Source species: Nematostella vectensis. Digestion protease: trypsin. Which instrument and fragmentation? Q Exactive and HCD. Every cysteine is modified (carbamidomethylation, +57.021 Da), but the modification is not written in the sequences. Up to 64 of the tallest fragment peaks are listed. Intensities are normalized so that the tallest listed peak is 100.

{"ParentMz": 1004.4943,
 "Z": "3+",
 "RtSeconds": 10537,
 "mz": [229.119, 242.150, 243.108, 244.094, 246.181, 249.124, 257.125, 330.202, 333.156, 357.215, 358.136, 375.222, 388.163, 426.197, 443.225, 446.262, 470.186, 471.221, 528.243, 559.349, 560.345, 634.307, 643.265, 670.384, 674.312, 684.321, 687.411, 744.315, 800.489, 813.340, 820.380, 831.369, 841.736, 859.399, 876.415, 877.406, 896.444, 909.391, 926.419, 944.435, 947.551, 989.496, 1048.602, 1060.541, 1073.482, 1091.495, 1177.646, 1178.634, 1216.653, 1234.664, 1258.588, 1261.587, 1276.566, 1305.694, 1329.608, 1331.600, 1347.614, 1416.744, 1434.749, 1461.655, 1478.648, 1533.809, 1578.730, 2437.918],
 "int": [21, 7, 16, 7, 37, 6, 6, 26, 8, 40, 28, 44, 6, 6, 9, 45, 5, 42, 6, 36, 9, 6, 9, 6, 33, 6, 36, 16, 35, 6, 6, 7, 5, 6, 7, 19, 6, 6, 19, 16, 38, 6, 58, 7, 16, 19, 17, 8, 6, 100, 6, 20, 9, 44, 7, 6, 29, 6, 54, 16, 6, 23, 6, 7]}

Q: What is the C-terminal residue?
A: K = lysine.

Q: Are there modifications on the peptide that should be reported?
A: No modifications to list.

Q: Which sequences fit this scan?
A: GGQDLGDTSLFGQAMVEAGETFLQLAEVK
Confidence: 99%

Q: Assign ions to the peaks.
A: 229.12 (internal DL), 242.15 (internal LQ), 243.11 (b3), 244.09 (internal QD), 246.18 (y2), 249.12 (internal TF), 257.13 (internal GQA), 333.16 (internal FGQ), 357.22 (y3-H2O), 358.14 (b4), 375.22 (y3), 388.16 (internal GQAM), 443.23 (a5), 446.26 (y4), 471.22 (b5), 528.24 (b6), 559.35 (y5), 643.27 (b7), 670.38 (y6-NH3), 687.41 (y6), 744.32 (b8), 800.49 (y7), 813.34 (b9-H2O), 926.42 (b10-H2O), 944.44 (b10), 947.55 (y8), 1048.60 (y9), 1073.48 (b11-H2O), 1091.50 (b11), 1177.65 (y10), 1216.65 (y11-H2O), 1234.66 (y11), 1258.59 (b13-H2O), 1276.57 (b13), 1305.69 (y12), 1329.61 (b14-H2O), 1347.61 (b14), 1416.74 (y13-H2O), 1434.75 (y13), 1461.66 (b15-NH3), 1478.65 (b15), 1533.81 (y14)

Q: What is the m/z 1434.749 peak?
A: m/z 1434.749 is due to y13, that is, the last 13 residues (EAGETFLQLAEVK), charge 1+.

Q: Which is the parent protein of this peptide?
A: Endophilin-A (NEMVEDRAFT_v1g194841, A7SYP4), residues 100 to 128.